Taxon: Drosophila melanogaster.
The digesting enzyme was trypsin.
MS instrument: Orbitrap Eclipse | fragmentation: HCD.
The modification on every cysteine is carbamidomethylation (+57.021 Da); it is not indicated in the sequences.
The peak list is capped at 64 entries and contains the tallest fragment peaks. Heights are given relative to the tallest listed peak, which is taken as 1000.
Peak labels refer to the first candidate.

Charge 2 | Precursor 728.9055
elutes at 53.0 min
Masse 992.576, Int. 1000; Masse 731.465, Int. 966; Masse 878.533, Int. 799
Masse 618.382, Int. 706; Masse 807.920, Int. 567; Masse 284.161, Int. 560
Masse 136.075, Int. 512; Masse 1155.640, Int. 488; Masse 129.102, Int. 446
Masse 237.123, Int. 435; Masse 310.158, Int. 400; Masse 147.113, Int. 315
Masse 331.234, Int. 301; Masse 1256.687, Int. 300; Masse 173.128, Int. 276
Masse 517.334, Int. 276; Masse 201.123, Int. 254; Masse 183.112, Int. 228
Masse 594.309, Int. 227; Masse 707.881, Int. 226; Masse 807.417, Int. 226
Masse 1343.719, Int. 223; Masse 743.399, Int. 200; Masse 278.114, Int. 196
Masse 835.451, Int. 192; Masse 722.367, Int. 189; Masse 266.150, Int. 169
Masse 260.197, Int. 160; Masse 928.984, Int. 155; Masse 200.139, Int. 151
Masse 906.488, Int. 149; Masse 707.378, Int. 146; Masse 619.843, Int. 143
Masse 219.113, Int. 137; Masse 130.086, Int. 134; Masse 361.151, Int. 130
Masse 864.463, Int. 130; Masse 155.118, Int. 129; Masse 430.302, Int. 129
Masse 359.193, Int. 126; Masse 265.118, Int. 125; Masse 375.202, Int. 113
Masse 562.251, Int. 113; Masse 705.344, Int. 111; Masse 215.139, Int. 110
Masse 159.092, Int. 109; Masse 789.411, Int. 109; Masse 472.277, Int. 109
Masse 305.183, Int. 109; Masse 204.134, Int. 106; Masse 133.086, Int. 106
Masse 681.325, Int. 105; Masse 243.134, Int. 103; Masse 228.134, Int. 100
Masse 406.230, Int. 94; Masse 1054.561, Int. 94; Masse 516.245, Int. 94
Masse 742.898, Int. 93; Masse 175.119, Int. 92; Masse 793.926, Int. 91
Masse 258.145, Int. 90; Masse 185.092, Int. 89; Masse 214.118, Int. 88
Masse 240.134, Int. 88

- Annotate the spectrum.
  - y(1)-H2O, 129.102
- y(1)-NH3, 130.086
- immonium Y, 136.075
- y(1), 147.113
- a(2), 173.128
- b(2)-H2O, 183.112
- b(2), 201.123
- int. LT, 215.139
- int. TY-CO, 237.123
- int. SVA-H2O, 240.134
- int. SVA, 258.145
- y(2), 260.197
- int. TY, 265.118
- int. YN, 278.114
- b(3)-H2O, 284.161
- y(3), 331.234
- int. TSVA, 359.193
- int. NFL, 375.202
- y(4), 430.302
- y(5), 517.334
- b(5)-NH3, 562.251
- y(6), 618.382
- y(11)-H2O++, 619.843
- y(7), 731.465
- y(8), 878.533
- y(9), 992.576
- y(10), 1155.640
- y(11), 1256.687
- y(12), 1343.719

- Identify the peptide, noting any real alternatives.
  1. LSTYNFLTSVAIK	0.99
Probable co-eluting peptide: SPKALNVRVTTMDAELEFAIQSTTTGK (4+), giving b(2) 185.092, y(2) 204.134, y(3) 305.183, y(4) 406.230, y(6) 594.309, y(7) 722.367, y(8) 835.451, y(9) 906.488